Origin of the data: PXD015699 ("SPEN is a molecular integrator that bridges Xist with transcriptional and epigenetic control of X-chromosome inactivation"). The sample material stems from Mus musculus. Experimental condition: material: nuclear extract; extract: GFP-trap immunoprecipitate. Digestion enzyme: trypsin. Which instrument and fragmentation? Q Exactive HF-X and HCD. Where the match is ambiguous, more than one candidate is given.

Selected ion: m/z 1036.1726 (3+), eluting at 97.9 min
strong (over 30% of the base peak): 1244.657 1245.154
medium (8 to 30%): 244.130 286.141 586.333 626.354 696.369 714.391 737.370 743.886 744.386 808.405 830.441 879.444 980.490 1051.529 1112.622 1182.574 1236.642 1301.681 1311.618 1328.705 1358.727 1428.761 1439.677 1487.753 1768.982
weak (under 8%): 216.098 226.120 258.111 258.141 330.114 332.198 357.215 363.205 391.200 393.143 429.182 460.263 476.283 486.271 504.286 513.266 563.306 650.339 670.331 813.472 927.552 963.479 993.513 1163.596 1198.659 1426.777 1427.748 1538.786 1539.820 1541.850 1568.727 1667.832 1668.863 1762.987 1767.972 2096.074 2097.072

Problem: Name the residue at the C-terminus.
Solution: Lysine [K].

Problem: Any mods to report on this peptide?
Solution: No.

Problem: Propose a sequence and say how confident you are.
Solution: DIKEKLCYVALDFEQEMATAASSSSLEK
Certainty: 98%

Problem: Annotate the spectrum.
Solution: 226.120 int ATA-H2O, 244.130 int ATA, 357.215 b3, 563.306 y5, 650.339 y6, 696.369 b12²⁺, 737.370 y7, 808.405 y8, 830.441 b7, 879.444 y9, 963.479 y10-NH3, 980.490 y10, 993.513 b8, 1051.529 y11, 1182.574 y12, 1311.618 y13, 1439.677 y14, 1538.786 b13, 1568.727 y15, 1667.832 b14

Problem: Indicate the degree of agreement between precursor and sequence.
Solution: The theoretical m/z is 1036.1701, which gives an error of +2.4 ppm.

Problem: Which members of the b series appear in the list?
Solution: b3, b7, b8, b12, b13 and b14.

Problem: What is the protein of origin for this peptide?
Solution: Actin, cytoplasmic 2 (Actg1, P63260), residues 211 to 238; number of other genes with the same peptide: 1.

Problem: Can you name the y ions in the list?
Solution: y5, y6, y7, y8, y9, y10, y11, y12, y13, y14 and y15.